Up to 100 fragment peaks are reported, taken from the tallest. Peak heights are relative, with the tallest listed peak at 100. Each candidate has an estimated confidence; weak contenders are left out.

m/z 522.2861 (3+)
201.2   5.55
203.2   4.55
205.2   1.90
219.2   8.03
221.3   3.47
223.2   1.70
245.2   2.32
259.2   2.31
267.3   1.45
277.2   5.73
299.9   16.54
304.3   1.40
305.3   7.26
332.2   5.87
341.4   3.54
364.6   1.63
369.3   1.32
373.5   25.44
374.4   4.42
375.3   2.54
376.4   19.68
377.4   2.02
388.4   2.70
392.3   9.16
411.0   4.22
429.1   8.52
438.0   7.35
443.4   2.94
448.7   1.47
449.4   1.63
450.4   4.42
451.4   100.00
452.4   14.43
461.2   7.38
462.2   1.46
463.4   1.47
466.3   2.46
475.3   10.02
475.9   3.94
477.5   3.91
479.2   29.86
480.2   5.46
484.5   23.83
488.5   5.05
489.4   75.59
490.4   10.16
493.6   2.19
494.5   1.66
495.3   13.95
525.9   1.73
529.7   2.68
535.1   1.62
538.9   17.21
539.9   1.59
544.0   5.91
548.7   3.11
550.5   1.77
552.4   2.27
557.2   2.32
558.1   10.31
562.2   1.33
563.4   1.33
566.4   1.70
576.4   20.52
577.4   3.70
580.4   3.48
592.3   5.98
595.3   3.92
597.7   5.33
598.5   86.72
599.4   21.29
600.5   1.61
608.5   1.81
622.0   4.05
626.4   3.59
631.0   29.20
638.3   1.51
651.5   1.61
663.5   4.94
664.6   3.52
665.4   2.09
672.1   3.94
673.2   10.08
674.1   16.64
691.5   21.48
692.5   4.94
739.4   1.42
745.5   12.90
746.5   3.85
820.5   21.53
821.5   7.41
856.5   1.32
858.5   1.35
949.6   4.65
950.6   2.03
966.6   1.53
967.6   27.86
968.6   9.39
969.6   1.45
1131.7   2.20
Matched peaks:
451.4	y1
598.5	y2
299.9	y2 2+
745.5	y3
373.5	y3 2+
438.0	y4 2+
495.3	y5 2+
538.9	y6 2+
376.4	b1
489.4	b2
576.4	b3
691.5	b4
820.5	b5
967.6	b6
484.5	b6 2+
558.1	b7 2+
580.4	y2-H2O
949.6	b6-H2O
475.3	b6-H2O 2+
377.4	b1 isotope
452.4	y1 isotope
490.4	b2 isotope
577.4	b3 isotope
599.4	y2 isotope
692.5	b4 isotope
746.5	y3 isotope
821.5	b5 isotope
950.6	b6-H2O isotope
968.6	b6 isotope
Sequences that fit:
1. (itraq8)-AISDEM(ox)FK(itraq8), 0.99
Molecular formula: C55[13C]14H113N15[15N]2O21S | Calculated mass: 1563.8428 Da | Explained intensity: 67% | Protein match: Dystonin (Dst, A0A8I5ZQD4) | Location: 1418-1425 | Residues whose order the peaks leave open: none

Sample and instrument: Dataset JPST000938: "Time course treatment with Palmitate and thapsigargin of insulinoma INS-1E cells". The sample is from Rattus rattus. The sample: material: INS-1E insulinoma cells; strain: INS-1E. Proteins were subjected to digestion with trypsin. Recorded with CID fragmentation (instrument: LTQ Orbitrap Velos). Fragment m/z values are accurate only to about 0.5.